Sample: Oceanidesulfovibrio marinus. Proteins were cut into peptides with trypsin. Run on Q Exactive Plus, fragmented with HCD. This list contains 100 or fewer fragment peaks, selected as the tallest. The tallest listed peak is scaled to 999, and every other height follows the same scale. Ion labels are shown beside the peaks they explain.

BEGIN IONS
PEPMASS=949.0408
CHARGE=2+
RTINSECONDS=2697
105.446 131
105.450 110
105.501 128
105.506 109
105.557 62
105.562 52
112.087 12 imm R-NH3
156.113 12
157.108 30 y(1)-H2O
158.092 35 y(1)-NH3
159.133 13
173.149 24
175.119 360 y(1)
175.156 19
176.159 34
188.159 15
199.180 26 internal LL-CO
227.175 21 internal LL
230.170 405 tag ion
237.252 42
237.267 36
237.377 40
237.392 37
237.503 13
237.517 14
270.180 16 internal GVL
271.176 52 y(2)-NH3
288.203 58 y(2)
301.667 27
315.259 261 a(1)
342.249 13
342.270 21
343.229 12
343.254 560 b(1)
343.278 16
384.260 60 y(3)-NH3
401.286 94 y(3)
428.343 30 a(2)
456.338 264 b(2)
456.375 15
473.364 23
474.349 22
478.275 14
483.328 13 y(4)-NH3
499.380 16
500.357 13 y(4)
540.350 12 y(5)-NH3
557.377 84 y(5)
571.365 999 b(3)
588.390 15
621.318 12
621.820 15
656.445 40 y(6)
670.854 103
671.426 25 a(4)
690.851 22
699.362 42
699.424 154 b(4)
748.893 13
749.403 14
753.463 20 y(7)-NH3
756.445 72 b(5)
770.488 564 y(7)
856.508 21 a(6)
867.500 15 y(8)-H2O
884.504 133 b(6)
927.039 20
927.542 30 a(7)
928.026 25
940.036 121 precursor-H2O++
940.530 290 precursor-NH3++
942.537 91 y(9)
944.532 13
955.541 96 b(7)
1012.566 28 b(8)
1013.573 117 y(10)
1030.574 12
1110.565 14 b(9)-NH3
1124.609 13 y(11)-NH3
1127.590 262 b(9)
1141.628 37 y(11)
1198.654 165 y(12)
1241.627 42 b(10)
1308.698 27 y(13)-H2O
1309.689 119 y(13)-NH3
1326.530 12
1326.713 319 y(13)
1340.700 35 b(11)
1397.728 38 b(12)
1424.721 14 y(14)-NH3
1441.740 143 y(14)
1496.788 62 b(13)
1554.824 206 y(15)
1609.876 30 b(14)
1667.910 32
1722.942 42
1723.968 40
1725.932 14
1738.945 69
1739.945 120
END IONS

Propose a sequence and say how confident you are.
[TMT6plex]-ILDQGQAGDNVGVLLR
How sure: confident
Runners-up: n/a

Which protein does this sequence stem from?
Elongation factor Tu (tuf, A0ABX6NCX7), residues 268 to 283 (shared; other genes: 1).

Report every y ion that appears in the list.
y1, y2, y3, y4, y5, y6, y7, y9, y10, y11, y12, y13, y14 and y15.